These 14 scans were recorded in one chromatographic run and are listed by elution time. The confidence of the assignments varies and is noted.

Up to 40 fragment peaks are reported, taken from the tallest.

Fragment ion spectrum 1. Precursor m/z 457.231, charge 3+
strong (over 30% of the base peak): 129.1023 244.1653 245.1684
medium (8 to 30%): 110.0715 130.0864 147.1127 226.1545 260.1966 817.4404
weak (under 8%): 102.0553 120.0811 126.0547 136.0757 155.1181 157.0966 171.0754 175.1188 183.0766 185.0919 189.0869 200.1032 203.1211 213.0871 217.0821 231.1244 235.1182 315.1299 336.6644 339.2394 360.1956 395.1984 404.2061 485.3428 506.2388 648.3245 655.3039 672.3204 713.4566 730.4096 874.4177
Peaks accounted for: 147.1127: y1 +K | 648.3245: y6 | 874.4177: y8 +PT(fo) | 506.2388: y9^2+ +H | 129.1023: y1-18 | 130.0864: y1-17 | 203.1211: a2 | 110.0715: Imm-H
Potential peptides:
  VMKHPT(fo)DLDASK - 30%
  VMKHPTDLDAS(fo)K - 5%

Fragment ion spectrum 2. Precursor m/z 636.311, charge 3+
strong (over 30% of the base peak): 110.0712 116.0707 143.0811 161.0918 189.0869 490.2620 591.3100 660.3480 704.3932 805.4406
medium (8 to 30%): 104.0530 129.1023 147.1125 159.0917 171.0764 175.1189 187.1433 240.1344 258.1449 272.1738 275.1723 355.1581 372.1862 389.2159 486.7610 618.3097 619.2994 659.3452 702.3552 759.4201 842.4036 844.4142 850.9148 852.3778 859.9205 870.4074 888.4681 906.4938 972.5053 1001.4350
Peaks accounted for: 147.1125: y1 +K | 275.1723: y2 +Q | 389.2159: y3 +N | 490.2620: y4 +T | 591.3100: y5 +T | 704.3932: y6 +L | 805.4406: y7 +T | 906.4938: y8 +T | 859.9205: y15^2+ | 189.0869: b2 +ST | 1001.4350: b9 | 129.1023: y1-18 | 258.1449: y2-17 | 372.1862: y3-17 | 850.9148: y15-18^2+ | 171.0764: b2-18 | 852.3778: b8-18 | 161.0918: a2 | 104.0530: Imm-M | 110.0712: Imm-H
Potential peptides:
  STS(fo)TLHTNMTTLTTNQK - 40%
  STST(fo)LHTNMTTLTTNQK - 20%
  STSTLHT(fo)NMTTLTTNQK - 20%

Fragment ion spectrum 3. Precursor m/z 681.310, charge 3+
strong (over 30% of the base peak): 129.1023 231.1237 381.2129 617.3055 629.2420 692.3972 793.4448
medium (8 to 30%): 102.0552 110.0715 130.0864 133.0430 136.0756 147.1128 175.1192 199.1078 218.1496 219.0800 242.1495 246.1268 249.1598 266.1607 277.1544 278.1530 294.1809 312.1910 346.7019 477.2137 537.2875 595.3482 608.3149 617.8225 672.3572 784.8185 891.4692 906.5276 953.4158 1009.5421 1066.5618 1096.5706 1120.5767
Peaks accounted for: 147.1128: y1 +K | 218.1496: y2 +A | 381.2129: y3 +Y | 595.3482: y5 +TI | 692.3972: y6 +P | 346.7019: y6^2+ | 793.4448: y7 +T | 906.5276: y8 +L | 1066.5618: y9 +C(cam) | 266.1607: b2 +KH | 129.1023: y1-18 | 130.0864: y1-17 | 199.1078: TP internal | 249.1598: IY-28 internal | 277.1544: IY internal | 294.1809: LTP-18 internal | 312.1910: LTP internal | 102.0552: Imm-E | 110.0715: Imm-H | 133.0430: Imm-C(cam) | 136.0756: Imm-Y
Potential peptides:
  KHNNC(triox)MAEC(cam)LTPTIYAK - 80%

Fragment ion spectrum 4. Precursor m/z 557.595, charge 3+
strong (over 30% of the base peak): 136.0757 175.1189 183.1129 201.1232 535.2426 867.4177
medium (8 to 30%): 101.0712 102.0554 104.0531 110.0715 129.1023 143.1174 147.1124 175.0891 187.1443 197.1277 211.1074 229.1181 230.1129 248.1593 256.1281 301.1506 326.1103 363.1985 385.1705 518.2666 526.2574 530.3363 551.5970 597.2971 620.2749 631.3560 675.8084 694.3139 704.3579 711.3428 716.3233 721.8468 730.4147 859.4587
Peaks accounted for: 175.1189: y1 +R | 363.1985: y3 +ST | 526.2574: y4 +Y | 597.2971: y5 +A | 711.3428: y6 +N | 229.1181: b2 +EV | 694.3139: y6-17 | 211.1074: b2-18 | 102.0554: a1 | 201.1232: a2 | 551.5970: parent-18^3+ | 110.0715: Imm-H | 136.0757: Imm-Y
Potential peptides:
  EVESIGAHLNAYSTR with an aluminium ion in place of three protons (+23.958 Da) (unlocalised) - 40%

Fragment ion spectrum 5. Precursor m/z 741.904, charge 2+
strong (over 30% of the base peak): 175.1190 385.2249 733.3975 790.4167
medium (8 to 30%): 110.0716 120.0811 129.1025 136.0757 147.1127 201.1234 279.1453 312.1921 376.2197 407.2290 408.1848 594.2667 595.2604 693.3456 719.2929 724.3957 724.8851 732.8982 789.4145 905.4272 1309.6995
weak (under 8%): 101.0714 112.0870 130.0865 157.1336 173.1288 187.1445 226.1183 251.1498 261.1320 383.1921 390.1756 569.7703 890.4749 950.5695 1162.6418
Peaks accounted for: 175.1190: y1 +R | 385.2249: y6^2+ | 312.1921: b3 +(fo)-GLL | 376.2197: y6-18^2+ | 732.8982: parent-18^2+ | 733.3975: parent-17^2+ | 173.1288: LS-28 internal | 201.1234: LS internal | 110.0716: Imm-H | 112.0870: Imm-R-17
Potential peptides:
  (fo)-GLLSSLDHTSIRR - 40%

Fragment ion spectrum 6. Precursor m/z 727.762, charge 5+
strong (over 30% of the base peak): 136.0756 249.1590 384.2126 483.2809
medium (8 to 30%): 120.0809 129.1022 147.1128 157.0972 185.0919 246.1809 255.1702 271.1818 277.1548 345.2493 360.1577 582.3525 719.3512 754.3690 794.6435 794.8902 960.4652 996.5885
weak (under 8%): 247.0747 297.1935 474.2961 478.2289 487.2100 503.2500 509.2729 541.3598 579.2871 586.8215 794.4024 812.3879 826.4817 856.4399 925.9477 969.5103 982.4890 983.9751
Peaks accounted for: 541.3598: y4 | 271.1818: y4^2+ | 579.2871: y17^3+ | 925.9477: y18^2+ +D | 982.4890: y19^2+ +L | 277.1548: b2 +YL | 969.5103: b9 | 754.3690: y15-18^2+ | 249.1590: a2 | 297.1935: PAK internal | 509.2729: PAKPD internal | 136.0756: Imm-Y
Potential peptides:
  YLPSPAKPDPNLYNTLDLN(-nh3)GGKGGPGDEDDPLRR - 30%

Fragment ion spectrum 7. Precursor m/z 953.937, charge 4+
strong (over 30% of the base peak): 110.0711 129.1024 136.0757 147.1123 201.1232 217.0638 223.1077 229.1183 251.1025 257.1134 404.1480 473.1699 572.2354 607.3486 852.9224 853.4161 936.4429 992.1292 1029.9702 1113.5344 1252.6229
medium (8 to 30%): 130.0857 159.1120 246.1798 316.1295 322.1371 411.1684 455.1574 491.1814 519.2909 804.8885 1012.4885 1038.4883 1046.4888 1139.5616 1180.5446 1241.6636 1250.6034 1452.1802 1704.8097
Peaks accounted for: 147.1123: y1 +K | 246.1798: y2 +V | 607.3486: y5 +PTY | 1012.4885: y8 +FEE | 1113.5344: y9 +T | 1250.6034: y10 +H | 1704.8097: y14 | 852.9224: y14^2+ | 1029.9702: y17^2+ +HGC(cam) | 257.1134: b2 +(fo)-EV | 404.1480: b3 +M(ox) | 491.1814: b4 +S | 129.1024: y1-18 | 130.0857: y1-17 | 473.1699: b4-18 | 572.2354: b5-18 | 229.1183: a2 | 223.1077: SY-28 internal | 251.1025: SY internal | 316.1295: EW internal | 322.1371: SYA internal | 110.0711: Imm-H | 136.0757: Imm-Y
Potential peptides:
  (fo)-EVM(ox)SVSYASTNLEWLHGC(cam)PPPYHTFEEPTYVK - 40%

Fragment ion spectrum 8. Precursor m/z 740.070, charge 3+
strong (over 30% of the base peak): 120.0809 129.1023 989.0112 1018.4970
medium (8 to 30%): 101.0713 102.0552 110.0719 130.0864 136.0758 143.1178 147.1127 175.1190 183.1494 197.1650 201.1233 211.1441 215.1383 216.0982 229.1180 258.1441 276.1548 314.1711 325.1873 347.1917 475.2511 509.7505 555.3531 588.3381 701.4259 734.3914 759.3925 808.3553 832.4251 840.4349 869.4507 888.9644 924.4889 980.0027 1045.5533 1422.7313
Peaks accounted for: 147.1127: y1 +K | 276.1548: y2 +E | 347.1917: y3 +A | 475.2511: y4 +Q | 588.3381: y5 +L | 701.4259: y6 +I | 832.4251: y15^2+ | 888.9644: y16^2+ +L | 924.4889: y17^2+ +A | 989.0112: y18^2+ +E | 1045.5533: y19^2+ +L | 555.3531: b5 | 759.3925: b14^2+ | 129.1023: y1-18 | 130.0864: y1-17 | 258.1441: y2-18 | 980.0027: y18-18^2+ | 734.3914: parent-17^3+ | 314.1711: LEA internal | 101.0713: Imm-Q | 102.0552: Imm-E
Potential peptides:
  KLEALLQGGEVEEVILQAEK + a sodium ion in place of a proton (+21.982 Da) (site open) - 90%

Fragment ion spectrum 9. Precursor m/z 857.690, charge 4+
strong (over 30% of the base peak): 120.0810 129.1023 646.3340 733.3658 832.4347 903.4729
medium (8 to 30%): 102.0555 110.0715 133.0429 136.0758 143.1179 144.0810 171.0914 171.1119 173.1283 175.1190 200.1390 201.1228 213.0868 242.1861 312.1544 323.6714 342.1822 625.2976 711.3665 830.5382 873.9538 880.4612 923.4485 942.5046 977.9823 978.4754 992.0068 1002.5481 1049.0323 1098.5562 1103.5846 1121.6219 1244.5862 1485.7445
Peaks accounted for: 175.1190: y1 +R | 646.3340: y5 | 323.6714: y5^2+ | 733.3658: y6 +S | 832.4347: y7 +V | 903.4729: y8 +A | 1002.5481: y9 +V | 1103.5846: y10 +T | 242.1861: b2 +LK | 1485.7445: b14 | 992.0068: b19^2+ | 1049.0323: b20^2+ +N | 1098.5562: b21^2+ +V | 143.1179: VA-28 internal | 171.1119: VA internal | 173.1283: TV-28 internal | 201.1228: TV internal | 342.1822: PPF internal | 625.2976: PPFPAD internal | 102.0555: Imm-E | 120.0810: Imm-F | 133.0429: Imm-C(cam)
Potential peptides:
  LKPPFPADVGVFGC(cam)PT(fo)TVANVETVAVSPTIC(cam)R - 20%
  LKPPFPADVGVFGC(cam)PTT(fo)VANVETVAVSPTIC(cam)R - 20%

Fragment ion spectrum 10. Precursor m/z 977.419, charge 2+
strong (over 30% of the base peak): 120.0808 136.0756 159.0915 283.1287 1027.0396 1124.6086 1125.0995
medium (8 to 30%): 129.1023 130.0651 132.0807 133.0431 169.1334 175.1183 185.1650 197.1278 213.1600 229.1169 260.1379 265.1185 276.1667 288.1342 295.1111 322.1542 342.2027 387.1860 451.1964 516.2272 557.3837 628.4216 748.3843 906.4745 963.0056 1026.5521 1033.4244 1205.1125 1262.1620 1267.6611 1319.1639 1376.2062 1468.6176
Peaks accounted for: 283.1287: y2 +YT | 387.1860: b3 +(fo)-TKE | 516.2272: b4 +E | 1033.4244: b9 | 265.1185: y2-18 | 451.1964: y3-18 | 1468.6176: b13-17 | 120.0808: Imm-F | 136.0756: Imm-Y | 159.0915: Imm-W
Potential peptides:
  (fo)-TKEEMSNANFGFTWYT - 30%
  TK(fo)EEMSNANFGFTWYT - 5%

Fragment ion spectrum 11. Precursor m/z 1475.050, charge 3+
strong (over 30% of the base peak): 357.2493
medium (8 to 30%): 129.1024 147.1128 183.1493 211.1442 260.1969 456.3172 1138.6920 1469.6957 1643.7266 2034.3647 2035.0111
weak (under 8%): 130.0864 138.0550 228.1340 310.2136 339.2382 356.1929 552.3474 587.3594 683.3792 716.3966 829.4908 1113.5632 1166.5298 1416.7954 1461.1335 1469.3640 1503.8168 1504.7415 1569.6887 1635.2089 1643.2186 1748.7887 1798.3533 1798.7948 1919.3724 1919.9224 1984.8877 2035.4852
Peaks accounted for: 147.1128: y1 +K | 260.1969: y2 +L | 357.2493: y3 +P | 456.3172: y4 +V | 587.3594: y5 +M | 716.3966: y6 +E | 829.4908: y7 +L | 1138.6920: y10 +PIV | 1416.7954: y12 +FM | 1503.8168: y13 +S | 228.1340: b2 +LN | 356.1929: b3 +Q | 1113.5632: b10 | 1643.2186: b29^2+ | 129.1024: y1-18 | 130.0864: y1-17 | 339.2382: y3-18 | 1469.3640: parent-17^3+ | 183.1493: PI-28 internal | 211.1442: PI internal | 310.2136: PIV internal | 683.3792: PIVLEM internal | 1469.6957: parent-17^3+ M+1 | 1643.7266: b29^2+ M+1
Potential peptides:
  LNQATVTS(fo)NRPGLFYGQC(cam)SEIC(cam)GSNHSFMPIVLEMVPLK - 15%
  LNQATVT(fo)SNRPGLFYGQC(cam)SEIC(cam)GSNHSFMPIVLEMVPLK - 10%
  LNQAT(fo)VTSNRPGLFYGQC(cam)SEIC(cam)GSNHSFMPIVLEMVPLK - 10%

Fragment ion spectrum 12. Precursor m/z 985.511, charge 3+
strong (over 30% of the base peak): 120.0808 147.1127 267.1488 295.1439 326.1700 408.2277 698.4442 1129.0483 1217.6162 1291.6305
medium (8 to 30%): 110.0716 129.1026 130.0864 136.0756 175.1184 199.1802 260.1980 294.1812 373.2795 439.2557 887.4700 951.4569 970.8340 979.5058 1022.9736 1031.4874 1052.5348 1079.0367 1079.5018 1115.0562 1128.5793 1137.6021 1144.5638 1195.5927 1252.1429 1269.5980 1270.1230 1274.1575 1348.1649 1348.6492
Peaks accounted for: none
Potential peptides: no peptide assigned

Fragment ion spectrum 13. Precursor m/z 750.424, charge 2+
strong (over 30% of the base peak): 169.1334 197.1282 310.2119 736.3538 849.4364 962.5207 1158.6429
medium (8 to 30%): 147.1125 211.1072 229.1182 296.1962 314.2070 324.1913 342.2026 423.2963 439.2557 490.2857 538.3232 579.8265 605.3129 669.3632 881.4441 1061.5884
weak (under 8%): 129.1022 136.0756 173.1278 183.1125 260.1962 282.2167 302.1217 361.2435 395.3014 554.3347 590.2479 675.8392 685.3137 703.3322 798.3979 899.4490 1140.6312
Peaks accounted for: 147.1125: y1 +K | 260.1962: y2 +L | 361.2435: y3 +T | 490.2857: y4 +E | 605.3129: y5 +D | 736.3538: y6 +M | 849.4364: y7 +L | 962.5207: y8 +I | 1061.5884: y9 +V | 1158.6429: y10 +P | 579.8265: y10^2+ | 229.1182: b2 +(fo)-IS | 342.2026: b3 +L | 439.2557: b4 +P | 538.3232: b5 +V | 129.1022: y1-18 | 1140.6312: y10-18 | 211.1072: b2-18 | 324.1913: b3-18 | 314.2070: a3 | 169.1334: PV-28 internal | 197.1282: PV internal | 310.2119: LPV internal | 423.2963: LPVI internal | 554.3347: PVILM internal | 669.3632: PVILMD internal
Potential peptides:
  (fo)-ISLPVILMDETLK - 50%
  IS(fo)LPVILMDETLK - 35%

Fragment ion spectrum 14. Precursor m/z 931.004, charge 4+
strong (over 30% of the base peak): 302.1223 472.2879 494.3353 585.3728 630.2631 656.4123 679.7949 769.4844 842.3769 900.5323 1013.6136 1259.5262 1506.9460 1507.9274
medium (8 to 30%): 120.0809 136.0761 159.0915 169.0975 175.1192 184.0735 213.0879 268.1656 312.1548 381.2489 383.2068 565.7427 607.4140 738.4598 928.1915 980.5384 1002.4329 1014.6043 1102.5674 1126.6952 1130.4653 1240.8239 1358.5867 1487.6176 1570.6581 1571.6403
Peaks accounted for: 175.1192: y1 +R | 472.2879: y4 +PSL | 585.3728: y5 +L | 656.4123: y6 +A | 769.4844: y7 +I | 900.5323: y8 +M | 1013.6136: y9 +I | 1126.6952: y10 +L | 1506.9460: y14 | 1002.4329: b9 | 1130.4653: b10 +Q | 565.7427: b10^2+ | 1259.5262: b11 +E | 630.2631: b11^2+ | 1358.5867: b12 +V | 679.7949: b12^2+ | 1487.6176: b13 +E | 1570.6581: b14-18 | 1571.6403: b14-17 | 842.3769: b15-18^2+ | 169.0975: PA internal | 268.1656: PAV internal | 381.2489: LPAV internal | 494.3353: PAVIL internal | 607.4140: PAVILI internal | 159.0915: Imm-W
Potential peptides:
  LTHTS(fo)TM(ox)DAQEVETIWTILPAVILIMIALPSLR - 15%
  LTHT(fo)STM(ox)DAQEVETIWTILPAVILIMIALPSLR - 5%
  LT(fo)HTSTM(ox)DAQEVETIWTILPAVILIMIALPSLR - 5%
  LTHTST(fo)M(ox)DAQEVETIWTILPAVILIMIALPSLR - 5%

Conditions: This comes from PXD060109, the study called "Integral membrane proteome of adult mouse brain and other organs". Species of origin: Mus musculus. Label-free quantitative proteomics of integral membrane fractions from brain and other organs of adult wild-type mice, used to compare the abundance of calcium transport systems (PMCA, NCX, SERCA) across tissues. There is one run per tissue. The sample: genotype: wild type; material: heart; extract: integral membrane fraction (carbonate-extracted); time: adult. Enzyme used for proteolysis: trypsin.